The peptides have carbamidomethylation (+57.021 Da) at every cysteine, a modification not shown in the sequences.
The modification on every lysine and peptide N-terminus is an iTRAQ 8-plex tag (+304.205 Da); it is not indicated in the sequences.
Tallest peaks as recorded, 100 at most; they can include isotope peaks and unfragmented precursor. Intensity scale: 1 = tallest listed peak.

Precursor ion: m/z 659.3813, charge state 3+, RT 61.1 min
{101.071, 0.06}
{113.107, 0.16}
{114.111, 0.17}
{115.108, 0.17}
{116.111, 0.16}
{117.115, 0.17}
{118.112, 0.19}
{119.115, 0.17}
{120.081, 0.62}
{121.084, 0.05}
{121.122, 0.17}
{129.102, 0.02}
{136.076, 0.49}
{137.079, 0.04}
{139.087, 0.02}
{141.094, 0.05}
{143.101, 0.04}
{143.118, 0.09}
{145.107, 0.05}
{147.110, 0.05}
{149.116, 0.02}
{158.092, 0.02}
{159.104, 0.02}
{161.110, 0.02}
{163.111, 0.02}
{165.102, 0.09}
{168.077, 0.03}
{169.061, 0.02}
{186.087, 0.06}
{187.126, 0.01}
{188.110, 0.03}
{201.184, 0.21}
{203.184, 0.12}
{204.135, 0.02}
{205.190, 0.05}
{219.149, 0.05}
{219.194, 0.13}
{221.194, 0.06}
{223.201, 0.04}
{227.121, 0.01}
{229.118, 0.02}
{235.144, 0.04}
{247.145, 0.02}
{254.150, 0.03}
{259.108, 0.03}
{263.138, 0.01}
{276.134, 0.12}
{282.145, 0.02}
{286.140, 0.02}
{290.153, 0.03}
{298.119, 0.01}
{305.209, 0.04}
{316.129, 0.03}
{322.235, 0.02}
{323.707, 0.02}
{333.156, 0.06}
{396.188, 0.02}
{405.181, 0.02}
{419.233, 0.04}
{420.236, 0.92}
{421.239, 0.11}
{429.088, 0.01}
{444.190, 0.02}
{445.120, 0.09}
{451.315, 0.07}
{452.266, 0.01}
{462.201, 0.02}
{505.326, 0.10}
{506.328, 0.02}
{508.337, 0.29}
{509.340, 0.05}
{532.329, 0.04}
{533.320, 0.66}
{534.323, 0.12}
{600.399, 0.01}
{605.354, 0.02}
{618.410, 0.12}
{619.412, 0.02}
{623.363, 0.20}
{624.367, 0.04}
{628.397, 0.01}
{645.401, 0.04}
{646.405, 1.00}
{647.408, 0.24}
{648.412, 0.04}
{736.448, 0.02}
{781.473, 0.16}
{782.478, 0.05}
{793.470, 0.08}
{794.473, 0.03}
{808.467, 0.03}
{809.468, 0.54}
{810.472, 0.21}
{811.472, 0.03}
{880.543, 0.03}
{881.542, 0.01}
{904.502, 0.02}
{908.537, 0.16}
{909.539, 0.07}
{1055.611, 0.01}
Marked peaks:
y1	451.315
y2	508.337
y3	623.363
y4	736.448
y5	793.470
b1	420.236
b2	533.320
b3	646.405
b4	809.468
b5	908.537
b6	1055.611
y3-H2O	605.354
y6-NH3	904.502
y6-H2O^2	452.266
b3-H2O	628.397
a2	505.326
a3	618.410
a4	781.473
a5	880.543
int. QG-CO	158.092
int. QG	186.087
int. VF-CO	219.149
int. ID	229.118
int. YV-CO	235.144
int. VF	247.145
int. YV	263.138
int. FQ	276.134
int. GID	286.140
int. FQG	333.156
immonium Q	101.071
immonium Y	136.076
cleaved tag	305.209
reporter	113.107
reporter	114.111
reporter	115.108
reporter	116.111
reporter	117.115
reporter	118.112
reporter	119.115
reporter	121.122
immonium Y M+1	137.079
b1 M+1	421.239
a2 M+1	506.328
y2 M+1	509.340
b2 M+1	534.323
a3 M+1	619.412
y3 M+1	624.367
b3 M+1	647.408
b3 M+2	648.412
a4 M+1	782.478
y5 M+1	794.473
b4 M+1	810.472
b4 M+2	811.472
a5 M+1	881.542
b5 M+1	909.539
Peptide call: DILYVFQGIDGK
Probability correct: 0.99
Alternatives: n/a
Elemental formula: C78[13C]14H146N20[15N]2O25 | Calculated monoisotopic mass: 1975.1240 Da | Precursor mass error: -1.0 ppm | Intensity explained: 77% | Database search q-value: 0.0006 | Order taken from the database: none

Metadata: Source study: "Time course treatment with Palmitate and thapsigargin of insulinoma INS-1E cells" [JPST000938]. Taxon: Rattus rattus. The sample: material: INS-1E insulinoma cells; strain: INS-1E. Digest: trypsin. Acquisition details: instrument LTQ Orbitrap Velos, fragmentation HCD.